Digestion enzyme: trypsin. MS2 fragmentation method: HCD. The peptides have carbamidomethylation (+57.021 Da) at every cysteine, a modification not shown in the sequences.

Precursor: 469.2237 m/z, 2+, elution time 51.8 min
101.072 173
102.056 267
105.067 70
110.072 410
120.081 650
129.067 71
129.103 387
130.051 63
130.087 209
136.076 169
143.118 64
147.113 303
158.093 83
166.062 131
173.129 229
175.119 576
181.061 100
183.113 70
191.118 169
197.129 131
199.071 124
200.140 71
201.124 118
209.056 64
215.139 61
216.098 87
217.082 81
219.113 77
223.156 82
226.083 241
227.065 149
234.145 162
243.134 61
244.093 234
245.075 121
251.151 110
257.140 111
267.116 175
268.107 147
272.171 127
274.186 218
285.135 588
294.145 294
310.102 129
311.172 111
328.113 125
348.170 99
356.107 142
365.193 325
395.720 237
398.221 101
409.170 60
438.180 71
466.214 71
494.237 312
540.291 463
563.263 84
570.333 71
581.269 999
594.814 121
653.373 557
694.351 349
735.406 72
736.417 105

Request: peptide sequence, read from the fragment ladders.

The precursor m/z of 469.2237 at charge 2+ translates to a neutral mass of 936.433 Da.

The y ions, taken from the C-terminus, build up from water plus a proton (19.018):
y1 175.119: +156.101 = R
y2 365.193: +190.074 = W(+3.99)
y3 494.237: +129.044 = E
y4 581.269: +87.032 = S
y5 694.351: +113.082 = L/I
MH+ exceeds the last y ion by 243.09, corresponding to a gap (could be D + Q, or E + N, or G + W, in either order)

These singly charged ions give only part of the sequence: {243.09}LSEW(kyn)R. Each L may be isoleucine.

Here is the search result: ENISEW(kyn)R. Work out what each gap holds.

- EN: calculated 243.086, observed 243.09
Total: 936.430 Da calculated, 936.433 Da from the precursor.

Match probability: 0.90
Labelled peaks:
a1 102.06
y1-NH3 158.09
y1 175.12
a2 216.10
b2-H2O 226.08
b2-NH3 227.07
b2 244.09
y2-NH3 348.17
y2 365.19
y3 494.24
y4-H2O 563.26
y4 581.27
y5 694.35